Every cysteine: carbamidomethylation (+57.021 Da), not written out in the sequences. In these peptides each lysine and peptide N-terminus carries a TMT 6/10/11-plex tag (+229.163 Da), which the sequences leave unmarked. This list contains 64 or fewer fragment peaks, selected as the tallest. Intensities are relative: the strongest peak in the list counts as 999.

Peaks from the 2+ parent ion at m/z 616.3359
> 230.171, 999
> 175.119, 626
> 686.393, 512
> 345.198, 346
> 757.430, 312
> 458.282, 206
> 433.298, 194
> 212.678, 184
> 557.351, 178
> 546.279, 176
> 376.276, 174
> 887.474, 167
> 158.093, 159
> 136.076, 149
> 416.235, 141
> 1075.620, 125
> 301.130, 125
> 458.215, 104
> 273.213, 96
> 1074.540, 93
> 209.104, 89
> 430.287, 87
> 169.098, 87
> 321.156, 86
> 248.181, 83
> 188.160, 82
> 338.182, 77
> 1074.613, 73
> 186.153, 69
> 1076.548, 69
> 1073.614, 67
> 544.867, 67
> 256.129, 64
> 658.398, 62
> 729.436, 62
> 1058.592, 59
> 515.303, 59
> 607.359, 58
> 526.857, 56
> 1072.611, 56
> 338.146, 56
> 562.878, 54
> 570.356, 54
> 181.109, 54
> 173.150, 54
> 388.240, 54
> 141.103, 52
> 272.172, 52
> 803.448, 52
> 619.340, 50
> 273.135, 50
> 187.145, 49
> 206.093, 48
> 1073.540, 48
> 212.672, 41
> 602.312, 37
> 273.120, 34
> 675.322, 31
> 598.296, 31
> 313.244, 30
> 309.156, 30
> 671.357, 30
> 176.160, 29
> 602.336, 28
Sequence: DIVEAHYR 99%
Formula: C52[13C]4H87N14[15N]O16
Share of listed intensity explained: 63%
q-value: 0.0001
Neutral mass: 1230.657 Da
Order taken from the database: none
Annotated peaks: y1 = 175.12, y2 = 338.18, y4 = 546.28, y5 = 675.32, y7 = 887.47, b1 = 345.20, b2 = 458.28, b3 = 557.35, b4 = 686.39, b5 = 757.43, y1-NH3 = 158.09, y2-NH3 = 321.16, y3-NH3 = 458.22, a2 = 430.29, a4 = 658.40, a5 = 729.44, int(AH-CO) = 181.11, int(AH) = 209.10, int(HY-CO) = 273.14, int(HY) = 301.13, int(EAH) = 338.15, Imm-Y = 136.08, tag ion = 230.17

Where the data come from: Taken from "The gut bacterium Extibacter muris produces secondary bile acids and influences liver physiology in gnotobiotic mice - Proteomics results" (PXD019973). Sample: Mus musculus. Experimental condition: material: liver. Enzyme: trypsin. The instrument in this experiment was Q Exactive HF.